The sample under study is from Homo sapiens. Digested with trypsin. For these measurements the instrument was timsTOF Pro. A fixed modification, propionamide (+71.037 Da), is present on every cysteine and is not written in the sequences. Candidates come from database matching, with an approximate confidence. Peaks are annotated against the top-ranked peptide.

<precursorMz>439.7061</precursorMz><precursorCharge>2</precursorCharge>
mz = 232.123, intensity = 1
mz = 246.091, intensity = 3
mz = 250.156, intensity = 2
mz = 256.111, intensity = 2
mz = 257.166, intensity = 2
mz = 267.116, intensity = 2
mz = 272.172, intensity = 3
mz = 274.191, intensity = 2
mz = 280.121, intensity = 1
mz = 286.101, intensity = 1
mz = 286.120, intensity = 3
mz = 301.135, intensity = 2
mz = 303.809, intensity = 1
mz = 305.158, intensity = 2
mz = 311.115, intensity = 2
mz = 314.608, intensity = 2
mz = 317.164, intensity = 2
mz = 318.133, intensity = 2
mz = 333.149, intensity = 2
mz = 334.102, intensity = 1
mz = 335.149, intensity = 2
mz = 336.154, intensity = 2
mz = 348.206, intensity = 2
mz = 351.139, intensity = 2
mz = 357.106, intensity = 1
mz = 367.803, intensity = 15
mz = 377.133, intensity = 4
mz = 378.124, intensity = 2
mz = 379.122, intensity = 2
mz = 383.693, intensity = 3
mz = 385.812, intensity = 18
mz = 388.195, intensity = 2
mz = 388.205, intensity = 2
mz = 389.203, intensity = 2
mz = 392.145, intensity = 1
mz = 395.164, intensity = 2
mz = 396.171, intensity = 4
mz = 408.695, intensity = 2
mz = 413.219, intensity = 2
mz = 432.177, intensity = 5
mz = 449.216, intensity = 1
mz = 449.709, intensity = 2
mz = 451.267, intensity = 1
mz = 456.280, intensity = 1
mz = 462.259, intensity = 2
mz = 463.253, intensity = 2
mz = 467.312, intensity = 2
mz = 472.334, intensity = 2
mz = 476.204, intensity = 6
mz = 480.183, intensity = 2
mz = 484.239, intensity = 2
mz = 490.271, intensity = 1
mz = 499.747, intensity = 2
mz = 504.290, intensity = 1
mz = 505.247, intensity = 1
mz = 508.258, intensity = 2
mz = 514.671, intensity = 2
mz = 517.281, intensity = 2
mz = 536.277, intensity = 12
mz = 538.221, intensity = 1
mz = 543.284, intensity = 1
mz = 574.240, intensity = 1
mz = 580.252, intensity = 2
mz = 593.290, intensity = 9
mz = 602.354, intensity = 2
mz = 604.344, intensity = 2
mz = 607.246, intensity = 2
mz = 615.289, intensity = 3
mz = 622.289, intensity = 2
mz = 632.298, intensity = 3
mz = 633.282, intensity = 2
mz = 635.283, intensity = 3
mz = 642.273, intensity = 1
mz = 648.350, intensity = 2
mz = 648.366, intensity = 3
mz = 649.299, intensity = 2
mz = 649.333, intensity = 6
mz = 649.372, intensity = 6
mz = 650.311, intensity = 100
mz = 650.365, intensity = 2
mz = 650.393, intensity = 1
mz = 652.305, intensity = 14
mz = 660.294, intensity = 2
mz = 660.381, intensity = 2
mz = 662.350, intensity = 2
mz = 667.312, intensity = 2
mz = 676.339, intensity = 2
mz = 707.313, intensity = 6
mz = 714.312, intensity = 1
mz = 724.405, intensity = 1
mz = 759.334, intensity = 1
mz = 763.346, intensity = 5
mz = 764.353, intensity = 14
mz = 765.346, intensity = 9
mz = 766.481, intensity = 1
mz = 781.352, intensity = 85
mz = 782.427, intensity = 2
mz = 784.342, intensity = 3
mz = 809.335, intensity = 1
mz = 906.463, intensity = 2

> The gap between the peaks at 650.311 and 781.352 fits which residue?
The step is 131.041; methionine (M) has residue mass 131.040 and matches it.

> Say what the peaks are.
int(MGG) 246.091
y2-NH3 257.166
y2 274.191
b3 286.120
int(MGGM) 377.133
y3-NH3 388.205
y4 536.277
y5 593.290
y6-NH3 633.282
y6 650.311
y7 781.352

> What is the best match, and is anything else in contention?
  PMGGMMVR (prob. 98%)

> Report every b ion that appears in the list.
b3.

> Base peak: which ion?
m/z 650.311, ion y6, the last 6 residues (GGMMVR), charge 1+.